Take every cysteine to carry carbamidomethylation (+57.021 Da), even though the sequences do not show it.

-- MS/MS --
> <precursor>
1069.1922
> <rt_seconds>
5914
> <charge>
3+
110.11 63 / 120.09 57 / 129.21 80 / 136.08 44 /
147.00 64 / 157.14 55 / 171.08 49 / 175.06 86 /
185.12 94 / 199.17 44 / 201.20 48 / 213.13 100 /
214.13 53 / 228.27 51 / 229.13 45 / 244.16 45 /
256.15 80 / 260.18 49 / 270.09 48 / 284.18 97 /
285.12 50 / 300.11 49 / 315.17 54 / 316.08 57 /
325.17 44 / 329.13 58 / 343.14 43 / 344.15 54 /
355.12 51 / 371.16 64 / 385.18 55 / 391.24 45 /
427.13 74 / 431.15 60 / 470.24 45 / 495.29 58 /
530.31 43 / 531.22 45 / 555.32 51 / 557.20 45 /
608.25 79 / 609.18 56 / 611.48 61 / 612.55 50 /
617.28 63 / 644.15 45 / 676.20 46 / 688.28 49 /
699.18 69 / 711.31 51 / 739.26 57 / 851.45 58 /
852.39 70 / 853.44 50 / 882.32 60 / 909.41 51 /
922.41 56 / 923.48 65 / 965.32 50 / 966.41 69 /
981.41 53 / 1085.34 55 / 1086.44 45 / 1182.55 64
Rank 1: AAAGSHIMLGAQNVDLNLSGAFTGETSAEMLK isolated at M+1
Chance of being right: 0.70
Competing matches: AAAGSHIMLGAQNVDLN(deam)LSGAFTGETSAEMLK (0.05); AAAGSHIMLGAQN(deam)VDLNLSGAFTGETSAEMLK (0.05)
Fragment assignments (best match): y1 (147.00), y2 (260.18), y3 (391.24), y9 (965.32), b7 (608.25), b8 (739.26), b9 (852.39), b10 (909.41), imm H (110.11), imm F (120.09)

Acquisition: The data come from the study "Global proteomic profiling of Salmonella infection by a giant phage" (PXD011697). The origin of the sample is Salmonella phage SPN3US. Sample conditions: material: cells; medium: M9CA medium with glucose. Protein cleavage by trypsin. The mass spectrometer used for acquisition was Orbitrap Fusion Lumos. Fragment m/z values are accurate only to about 0.5.